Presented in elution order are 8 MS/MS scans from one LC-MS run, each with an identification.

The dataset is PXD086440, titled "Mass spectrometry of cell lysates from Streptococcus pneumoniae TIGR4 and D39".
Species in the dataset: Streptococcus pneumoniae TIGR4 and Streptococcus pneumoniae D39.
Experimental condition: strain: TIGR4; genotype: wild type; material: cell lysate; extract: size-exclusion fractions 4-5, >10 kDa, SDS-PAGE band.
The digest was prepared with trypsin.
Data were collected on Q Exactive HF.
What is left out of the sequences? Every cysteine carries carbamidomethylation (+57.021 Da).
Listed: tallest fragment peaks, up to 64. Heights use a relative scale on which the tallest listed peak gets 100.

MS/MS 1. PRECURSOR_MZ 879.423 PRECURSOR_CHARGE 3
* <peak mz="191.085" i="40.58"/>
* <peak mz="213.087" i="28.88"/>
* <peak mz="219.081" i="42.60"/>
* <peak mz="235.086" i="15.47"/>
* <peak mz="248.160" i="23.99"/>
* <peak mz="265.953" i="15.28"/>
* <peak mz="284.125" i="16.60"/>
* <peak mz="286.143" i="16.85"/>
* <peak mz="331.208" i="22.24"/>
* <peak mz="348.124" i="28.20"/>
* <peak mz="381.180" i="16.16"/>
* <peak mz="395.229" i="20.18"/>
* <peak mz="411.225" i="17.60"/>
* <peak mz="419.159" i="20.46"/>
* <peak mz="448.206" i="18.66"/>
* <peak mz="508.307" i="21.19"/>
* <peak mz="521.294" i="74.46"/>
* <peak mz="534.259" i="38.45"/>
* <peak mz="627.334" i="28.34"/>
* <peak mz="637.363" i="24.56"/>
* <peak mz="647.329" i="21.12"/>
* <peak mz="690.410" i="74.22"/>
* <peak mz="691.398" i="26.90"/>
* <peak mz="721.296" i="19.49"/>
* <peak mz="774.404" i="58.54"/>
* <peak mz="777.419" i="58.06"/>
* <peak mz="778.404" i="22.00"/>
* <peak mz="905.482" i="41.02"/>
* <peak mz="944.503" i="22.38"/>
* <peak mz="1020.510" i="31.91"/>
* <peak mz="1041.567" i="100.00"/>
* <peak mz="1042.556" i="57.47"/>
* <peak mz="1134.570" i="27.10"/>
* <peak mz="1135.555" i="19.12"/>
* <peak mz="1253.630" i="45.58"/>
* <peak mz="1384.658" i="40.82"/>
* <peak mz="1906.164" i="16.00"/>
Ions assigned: 191.085: a(2)+ | 213.087: internal PD | 219.081: b(2)+ | 248.160: y(2)+ | 284.125: b(3)-CH4SO+ | 348.124: b(3)+ | 381.180: internal PDPA | 395.229: y(3)+ | 508.307: y(4)+ | 521.294: y(9)++ | 627.334: y(11)++ | 637.363: y(5)+ | 774.404: y(6)+ | 944.503: y(8)+ | 1041.567: y(9)+ | 1253.630: y(11)+
Putative peptide: M[Oxidation]AETTLKENGYEPDPAVHEIFTK
Conf.: 0.90
Molecular formula: C116H178N28O40S
Calculated mass: 2635.2476 Da

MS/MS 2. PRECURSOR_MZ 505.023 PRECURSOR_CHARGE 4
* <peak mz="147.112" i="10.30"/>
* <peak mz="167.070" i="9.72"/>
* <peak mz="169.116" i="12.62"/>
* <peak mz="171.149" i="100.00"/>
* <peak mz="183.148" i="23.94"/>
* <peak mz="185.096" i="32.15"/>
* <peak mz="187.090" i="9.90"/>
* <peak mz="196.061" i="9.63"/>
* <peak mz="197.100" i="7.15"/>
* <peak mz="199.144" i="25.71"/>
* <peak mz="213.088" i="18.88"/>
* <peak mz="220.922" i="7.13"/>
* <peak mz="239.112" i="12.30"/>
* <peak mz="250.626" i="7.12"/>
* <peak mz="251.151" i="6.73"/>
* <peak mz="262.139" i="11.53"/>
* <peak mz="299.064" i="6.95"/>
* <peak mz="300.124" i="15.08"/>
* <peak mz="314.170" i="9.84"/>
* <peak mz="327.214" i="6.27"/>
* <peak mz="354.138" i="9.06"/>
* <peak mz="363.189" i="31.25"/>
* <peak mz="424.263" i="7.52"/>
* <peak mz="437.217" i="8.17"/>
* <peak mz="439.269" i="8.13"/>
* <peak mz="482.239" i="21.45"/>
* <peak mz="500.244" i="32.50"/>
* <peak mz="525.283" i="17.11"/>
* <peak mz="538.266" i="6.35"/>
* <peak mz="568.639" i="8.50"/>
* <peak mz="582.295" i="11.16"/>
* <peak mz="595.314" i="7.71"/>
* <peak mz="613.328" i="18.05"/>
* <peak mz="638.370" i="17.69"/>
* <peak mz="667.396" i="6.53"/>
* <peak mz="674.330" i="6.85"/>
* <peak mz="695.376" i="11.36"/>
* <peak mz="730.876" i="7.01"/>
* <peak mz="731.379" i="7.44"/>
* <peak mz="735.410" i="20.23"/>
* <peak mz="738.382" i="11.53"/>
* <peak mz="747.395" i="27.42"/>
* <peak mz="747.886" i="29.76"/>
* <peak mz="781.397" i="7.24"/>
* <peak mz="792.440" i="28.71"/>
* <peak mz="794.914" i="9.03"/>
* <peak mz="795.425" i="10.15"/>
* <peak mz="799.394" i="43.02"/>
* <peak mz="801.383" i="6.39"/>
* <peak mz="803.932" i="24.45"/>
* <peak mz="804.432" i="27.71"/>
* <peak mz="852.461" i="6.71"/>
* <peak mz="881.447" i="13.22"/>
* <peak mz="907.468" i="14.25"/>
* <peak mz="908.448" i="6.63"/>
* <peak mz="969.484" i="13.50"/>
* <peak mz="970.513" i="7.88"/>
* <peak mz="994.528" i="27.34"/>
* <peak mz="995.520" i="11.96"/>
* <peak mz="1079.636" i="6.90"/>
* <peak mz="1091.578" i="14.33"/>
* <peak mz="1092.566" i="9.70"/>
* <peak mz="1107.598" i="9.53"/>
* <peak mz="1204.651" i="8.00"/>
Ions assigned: 147.112: y(1)+ | 171.149: a(2)+ | 199.144: b(2)+ | 213.088: internal DP | 239.112: internal HT | 250.626: y(4)++ | 251.151: internal IH | 262.139: y(2)+ | 314.170: b(3)+ | 327.214: internal LGR | 354.138: internal HTD | 363.189: y(3)+ | 424.263: internal PLGR | 482.239: y(4)-H2O+ | 500.244: y(4)+ | 568.639: y(16)+++ | 595.314: y(5)-H2O+ | 613.328: y(5)+ | 738.382: y(14)-H2O++ | 747.395: y(14)++ | 794.914: y(15)-H2O++ | 795.425: y(15)-NH3++ | 799.394: y(7)+ | 803.932: y(15)++ | 804.432: y(15)++ M+1 | 852.461: y(16)++
Putative peptide: VVDPLGRPVDGLGEIHTDK
Conf.: 0.99
Molecular formula: C88H145N25O29
Calculated mass: 2016.0640 Da

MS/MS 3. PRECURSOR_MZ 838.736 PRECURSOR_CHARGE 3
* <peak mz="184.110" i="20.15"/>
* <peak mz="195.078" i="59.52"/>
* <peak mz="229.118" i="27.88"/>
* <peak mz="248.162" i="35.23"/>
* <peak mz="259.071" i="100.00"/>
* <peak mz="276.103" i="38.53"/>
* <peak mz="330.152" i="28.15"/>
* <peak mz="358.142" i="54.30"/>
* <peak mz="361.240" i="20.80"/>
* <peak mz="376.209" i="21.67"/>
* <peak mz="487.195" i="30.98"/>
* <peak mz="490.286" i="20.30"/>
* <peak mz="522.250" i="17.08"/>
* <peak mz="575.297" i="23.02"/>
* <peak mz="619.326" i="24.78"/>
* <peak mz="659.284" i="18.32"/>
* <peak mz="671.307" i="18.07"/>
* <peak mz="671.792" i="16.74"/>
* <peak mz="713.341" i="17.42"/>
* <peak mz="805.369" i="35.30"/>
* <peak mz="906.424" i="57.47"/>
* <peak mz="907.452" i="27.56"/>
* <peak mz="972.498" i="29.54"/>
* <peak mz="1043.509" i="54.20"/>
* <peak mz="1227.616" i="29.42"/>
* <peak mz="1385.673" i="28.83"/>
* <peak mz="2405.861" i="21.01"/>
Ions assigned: 229.118: internal VE | 248.162: y(2)+ | 259.071: b(2)-NH3+ | 276.103: b(2)+ | 358.142: b(3)-NH3+ | 361.240: y(3)+ | 487.195: b(4)-NH3+ | 490.286: y(4)+ | 522.250: y(9)++ | 619.326: y(5)+ | 671.307: b(13)-NH3++ | 906.424: y(8)+ | 1043.509: y(9)+ | 1227.616: y(11)+ | 1385.673: y(13)+
Putative peptide: QM[Oxidation]VEFNGLGHSAAIHTADEELTK
Conf.: 0.90
Molecular formula: C107H168N30O38S
Calculated mass: 2513.1857 Da

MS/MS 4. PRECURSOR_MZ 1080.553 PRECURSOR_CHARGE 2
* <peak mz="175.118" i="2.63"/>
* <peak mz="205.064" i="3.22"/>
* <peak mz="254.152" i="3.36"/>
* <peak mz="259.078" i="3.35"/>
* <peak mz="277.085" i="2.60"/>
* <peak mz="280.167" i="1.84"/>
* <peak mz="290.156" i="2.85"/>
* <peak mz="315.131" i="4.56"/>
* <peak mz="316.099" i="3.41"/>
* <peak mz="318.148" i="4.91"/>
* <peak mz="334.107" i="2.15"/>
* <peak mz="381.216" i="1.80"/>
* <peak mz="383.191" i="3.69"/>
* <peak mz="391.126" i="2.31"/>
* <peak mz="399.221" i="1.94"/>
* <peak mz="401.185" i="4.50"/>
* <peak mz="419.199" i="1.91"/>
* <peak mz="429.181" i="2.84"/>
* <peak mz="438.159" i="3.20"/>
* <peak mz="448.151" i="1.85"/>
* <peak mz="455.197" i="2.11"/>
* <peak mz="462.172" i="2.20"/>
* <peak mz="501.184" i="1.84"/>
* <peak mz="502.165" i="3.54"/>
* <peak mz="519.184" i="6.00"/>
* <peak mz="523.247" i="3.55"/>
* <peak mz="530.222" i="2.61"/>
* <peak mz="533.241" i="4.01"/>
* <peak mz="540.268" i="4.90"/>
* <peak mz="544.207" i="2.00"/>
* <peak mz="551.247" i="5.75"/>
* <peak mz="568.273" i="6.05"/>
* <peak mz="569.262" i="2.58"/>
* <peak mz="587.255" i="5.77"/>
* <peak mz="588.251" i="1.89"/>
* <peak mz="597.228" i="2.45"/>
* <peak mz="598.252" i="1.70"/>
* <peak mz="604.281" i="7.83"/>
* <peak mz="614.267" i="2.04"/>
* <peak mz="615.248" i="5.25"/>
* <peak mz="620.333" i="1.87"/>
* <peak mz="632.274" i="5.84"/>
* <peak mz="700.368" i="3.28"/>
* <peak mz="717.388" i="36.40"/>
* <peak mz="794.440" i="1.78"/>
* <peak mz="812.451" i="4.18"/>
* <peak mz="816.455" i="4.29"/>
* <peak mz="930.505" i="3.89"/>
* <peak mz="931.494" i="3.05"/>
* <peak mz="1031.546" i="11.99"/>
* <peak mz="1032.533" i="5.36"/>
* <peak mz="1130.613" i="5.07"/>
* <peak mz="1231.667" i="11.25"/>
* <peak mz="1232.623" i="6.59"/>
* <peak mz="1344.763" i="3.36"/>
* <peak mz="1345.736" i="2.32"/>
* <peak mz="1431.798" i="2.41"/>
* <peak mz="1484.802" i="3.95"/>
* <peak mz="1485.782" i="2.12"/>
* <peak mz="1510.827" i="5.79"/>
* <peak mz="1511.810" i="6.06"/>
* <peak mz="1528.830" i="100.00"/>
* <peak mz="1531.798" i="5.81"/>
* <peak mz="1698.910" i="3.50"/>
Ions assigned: 175.118: y(1)+ | 205.064: internal M[Oxidation]G | 277.085: internal EM[Oxidation] | 315.131: b(3)+ | 318.148: internal M[Oxidation]GI | 334.107: internal EM[Oxidation]G | 391.126: internal NEM[Oxidation] | 399.221: internal PSLT | 448.151: internal NEM[Oxidation]G | 462.172: b(4)+ | 501.184: b(5)-H2O+ | 502.165: b(5)-NH3+ | 519.184: b(5)+ | 568.273: b(6)-CH4SO+ | 614.267: b(6)-H2O+ | 615.248: b(6)-NH3+ | 620.333: y(6)+ | 632.274: b(6)+ | 700.368: y(7)-NH3+ | 717.388: y(7)+ | 812.451: y(16)-H2O++ | 816.455: y(8)+ | 930.505: y(9)+ | 1031.546: y(10)+ | 1130.613: y(11)+ | 1231.667: y(12)+ | 1344.763: y(13)+ | 1431.798: y(14)+ | 1510.827: y(15)-H2O+ | 1511.810: y(15)-NH3+ | 1528.830: y(15)+ | 1698.910: y(17)+
Putative peptide: ANEM[Oxidation]GIPSLTVTNVPGSTLSR
Conf.: 0.99
Molecular formula: C90H154N26O33S
Calculated mass: 2159.0892 Da

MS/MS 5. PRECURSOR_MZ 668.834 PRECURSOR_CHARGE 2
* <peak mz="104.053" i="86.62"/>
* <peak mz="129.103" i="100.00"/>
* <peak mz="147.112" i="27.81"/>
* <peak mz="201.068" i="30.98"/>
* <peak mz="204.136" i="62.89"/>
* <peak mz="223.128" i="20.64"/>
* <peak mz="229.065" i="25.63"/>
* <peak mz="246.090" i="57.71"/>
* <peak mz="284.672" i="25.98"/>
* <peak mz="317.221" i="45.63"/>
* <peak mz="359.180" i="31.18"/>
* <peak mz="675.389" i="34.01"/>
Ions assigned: 104.053: immonium M | 129.103: y(1)-H2O+ | 147.112: y(1)+ | 204.136: y(2)+ | 229.065: b(2)-NH3+ | 246.090: b(2)+ | 317.221: y(3)+ | 675.389: y(6)+
Putative peptide: MNTSEVMNIIGK
Conf.: 0.90
Molecular formula: C55H97N15O19S2
Calculated mass: 1335.6527 Da

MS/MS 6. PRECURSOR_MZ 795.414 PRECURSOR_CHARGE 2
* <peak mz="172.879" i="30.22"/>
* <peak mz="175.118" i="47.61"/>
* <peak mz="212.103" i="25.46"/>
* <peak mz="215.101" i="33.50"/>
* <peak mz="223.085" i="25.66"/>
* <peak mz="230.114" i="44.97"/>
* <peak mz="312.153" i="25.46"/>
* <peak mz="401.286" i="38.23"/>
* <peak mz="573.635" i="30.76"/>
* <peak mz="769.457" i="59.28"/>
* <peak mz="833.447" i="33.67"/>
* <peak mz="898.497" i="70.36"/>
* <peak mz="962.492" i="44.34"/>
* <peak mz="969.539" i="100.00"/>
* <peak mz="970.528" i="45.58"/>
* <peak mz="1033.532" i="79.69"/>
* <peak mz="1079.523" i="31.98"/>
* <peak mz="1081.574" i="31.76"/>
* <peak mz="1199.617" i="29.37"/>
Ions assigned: 175.118: y(1)+ | 215.101: b(2)+ | 401.286: y(3)+ | 769.457: y(7)-CH4SO+ | 833.447: y(7)+ | 898.497: y(8)-CH4SO+ | 962.492: y(8)+ | 1033.532: y(9)+
Putative peptide: VDLTQAEAVM[Oxidation]DIIR
Conf.: 0.90
Molecular formula: C67H116N18O24S
Calculated mass: 1588.8131 Da

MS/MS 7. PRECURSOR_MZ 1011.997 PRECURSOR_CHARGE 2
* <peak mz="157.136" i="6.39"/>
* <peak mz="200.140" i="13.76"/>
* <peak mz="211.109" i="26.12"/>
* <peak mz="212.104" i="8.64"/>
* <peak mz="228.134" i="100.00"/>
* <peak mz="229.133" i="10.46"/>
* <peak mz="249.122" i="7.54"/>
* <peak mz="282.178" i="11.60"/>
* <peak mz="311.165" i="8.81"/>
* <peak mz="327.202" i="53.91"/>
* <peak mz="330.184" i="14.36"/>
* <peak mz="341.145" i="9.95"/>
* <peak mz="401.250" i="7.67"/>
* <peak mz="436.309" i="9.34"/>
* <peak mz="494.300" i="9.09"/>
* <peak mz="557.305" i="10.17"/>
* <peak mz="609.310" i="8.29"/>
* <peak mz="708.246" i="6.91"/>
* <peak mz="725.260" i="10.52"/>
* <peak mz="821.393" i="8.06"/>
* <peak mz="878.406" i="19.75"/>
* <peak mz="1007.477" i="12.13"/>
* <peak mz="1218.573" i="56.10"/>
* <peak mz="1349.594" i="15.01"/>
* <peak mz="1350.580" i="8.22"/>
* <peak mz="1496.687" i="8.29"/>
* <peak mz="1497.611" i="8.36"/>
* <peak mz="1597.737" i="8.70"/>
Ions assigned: 200.140: a(2)+ | 211.109: b(2)-NH3+ | 212.104: internal PN | 228.134: b(2)+ | 327.202: b(3)+ | 341.145: internal PNE | 494.300: y(4)+ | 821.393: y(7)+ | 1007.477: y(9)+ | 1218.573: y(11)+ | 1349.594: y(12)+ | 1496.687: y(13)+ | 1597.737: y(14)+
Putative peptide: VQVVTFMPNEGPDDLYAK
Conf.: 0.99
Molecular formula: C91H139N21O29S
Calculated mass: 2021.9768 Da

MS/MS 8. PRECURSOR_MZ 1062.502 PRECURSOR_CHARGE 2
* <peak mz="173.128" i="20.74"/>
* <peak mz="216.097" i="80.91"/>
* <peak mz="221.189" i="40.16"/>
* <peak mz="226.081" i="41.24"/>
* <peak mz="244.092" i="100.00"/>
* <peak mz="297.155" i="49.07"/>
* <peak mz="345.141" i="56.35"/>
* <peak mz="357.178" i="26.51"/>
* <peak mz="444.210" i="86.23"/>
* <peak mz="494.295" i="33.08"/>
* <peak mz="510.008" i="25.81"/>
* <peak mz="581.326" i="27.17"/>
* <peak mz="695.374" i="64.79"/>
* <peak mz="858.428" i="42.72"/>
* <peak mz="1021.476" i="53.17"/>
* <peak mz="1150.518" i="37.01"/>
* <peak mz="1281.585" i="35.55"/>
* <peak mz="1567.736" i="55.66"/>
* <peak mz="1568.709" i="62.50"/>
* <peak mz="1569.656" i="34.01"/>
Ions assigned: 173.128: a(2)+ | 216.097: internal TN | 226.081: internal NE-H2O | 244.092: internal NE | 297.155: b(3)-H2O+ | 345.141: internal TNE | 357.178: internal NEI | 444.210: b(4)+ | 494.295: y(4)+ | 581.326: y(5)+ | 695.374: y(6)+ | 858.428: y(7)+ | 1281.585: y(10)+ | 1567.736: y(13)+
Putative peptide: VTNEITNAMEYYNSSFLK
Conf.: 0.90
Molecular formula: C94H142N22O32S
Calculated mass: 2122.9881 Da